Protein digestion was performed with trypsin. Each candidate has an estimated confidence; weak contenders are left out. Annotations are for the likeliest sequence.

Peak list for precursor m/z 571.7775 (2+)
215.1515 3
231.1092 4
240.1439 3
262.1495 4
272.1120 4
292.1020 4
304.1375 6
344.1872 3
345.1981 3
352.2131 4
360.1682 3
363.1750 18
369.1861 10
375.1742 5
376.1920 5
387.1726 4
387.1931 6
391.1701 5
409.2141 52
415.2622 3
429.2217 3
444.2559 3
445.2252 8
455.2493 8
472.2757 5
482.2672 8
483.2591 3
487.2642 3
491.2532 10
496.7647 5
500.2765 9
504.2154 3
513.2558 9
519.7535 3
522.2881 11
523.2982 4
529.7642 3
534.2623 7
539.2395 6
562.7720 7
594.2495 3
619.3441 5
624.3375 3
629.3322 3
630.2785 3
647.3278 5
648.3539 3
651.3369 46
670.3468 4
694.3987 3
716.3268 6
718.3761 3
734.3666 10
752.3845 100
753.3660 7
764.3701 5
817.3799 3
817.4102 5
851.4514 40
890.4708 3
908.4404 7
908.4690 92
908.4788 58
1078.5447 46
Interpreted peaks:
y6 752.38
y8 908.47
y3 409.21
y5 651.34
y7 851.45
y4 522.29
internal TELF 491.25
y6-H2O 734.37
prec-H2O++ 562.77
b7-H2O 716.33
b8-CH4SO 817.41
b4 391.17
b7-CH4SO 670.35
b3 292.10
y9-NH3++ 519.75
y8-H2O 890.47
Peptide: SM[+15.9949]GVTELFDK, firm
Molecular formula: C49H79N11O18S
Monoisotopic mass: 1141.5325 Da
Mass error: +6.9 ppm
Order not shown by the fragments: S1-M2, F8-K10